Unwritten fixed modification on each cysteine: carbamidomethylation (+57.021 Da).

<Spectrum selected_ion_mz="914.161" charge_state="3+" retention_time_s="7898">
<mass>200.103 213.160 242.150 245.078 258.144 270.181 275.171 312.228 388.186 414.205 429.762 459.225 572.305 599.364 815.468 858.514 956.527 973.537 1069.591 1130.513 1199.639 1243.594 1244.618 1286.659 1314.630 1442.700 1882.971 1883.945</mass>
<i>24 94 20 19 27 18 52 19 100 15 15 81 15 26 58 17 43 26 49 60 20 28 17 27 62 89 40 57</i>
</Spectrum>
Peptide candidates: {"[-17.0265]-QYLALGDRDDLAQLVLDELALTRR": "90%"}
Modified residues: cyclisation to pyroglutamate on the N-terminus | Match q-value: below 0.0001
Annotated peaks: b3 at 388.186, LV internal at 213.160, b13 at 1442.700, b4 at 459.225, b12 at 1314.630, b10 at 1130.513, y9-NH3 at 1069.591, y8-NH3 at 956.527, b17 at 1882.971, b11 at 1243.594, y8 at 973.537, y5-NH3 at 599.364, AQ internal at 200.103, QL internal at 242.150, DE internal at 245.078, y7 at 858.514, b5 at 572.305, y7²⁺ at 429.762

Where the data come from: Source species: Microbacterium sp. The sample: strain: HG3. Peptides were generated by digestion with trypsin. MS instrument: Q Exactive HF.